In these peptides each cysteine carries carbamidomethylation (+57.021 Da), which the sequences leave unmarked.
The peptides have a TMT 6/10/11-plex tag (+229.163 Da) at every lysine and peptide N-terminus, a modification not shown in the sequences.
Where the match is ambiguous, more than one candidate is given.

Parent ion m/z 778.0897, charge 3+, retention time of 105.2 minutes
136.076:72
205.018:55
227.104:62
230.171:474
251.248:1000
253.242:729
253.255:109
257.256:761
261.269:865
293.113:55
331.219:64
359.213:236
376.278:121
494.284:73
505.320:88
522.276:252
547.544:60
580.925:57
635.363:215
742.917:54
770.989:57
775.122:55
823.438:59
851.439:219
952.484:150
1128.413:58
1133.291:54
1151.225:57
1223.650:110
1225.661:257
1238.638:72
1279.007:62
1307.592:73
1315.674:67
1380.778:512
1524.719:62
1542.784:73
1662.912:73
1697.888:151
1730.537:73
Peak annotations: 136.08 (imm(Y)); 230.17 (tag ion); 331.22 (a1); 359.21 (b1); 376.28 (y1); 494.28 (a2); 505.32 (y2); 522.28 (b2); 635.36 (b3); 823.44 (a5); 851.44 (b5); 952.48 (b6); 1380.78 (y7); 1697.89 (y10)
Hits:
#1 EYISETPEEYKEK [very strong, 99%]
PTMs: only the fixed ones | Molecular formula: C97[13C]12H169N18[15N]3O34 | Mass error: +0.8 ppm | Intensity explained: 35% | Backbone bonds with an ion: 7 of 12 | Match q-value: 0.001 | Protein: Serine/threonine-protein phosphatase 6 regulatory subunit 3 (MGAL_10B025671, A0A8B6H459) | Location: 472-484 | Species: Mytilus galloprovincialis | Order taken from the database: S4-E5, P7-K11

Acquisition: The sample under study is from Mytilus galloprovincialis. The sample: run type: fraction series; material: gills; mixed conditions: control, solvent control (acetone) and TDCPP 10 µg/L at 7 and 28 days; extract: high pH reversed-phase peptide fraction; fraction: fraction 3. Enzyme used for proteolysis: trypsin. MS instrument: LTQ Orbitrap Elite.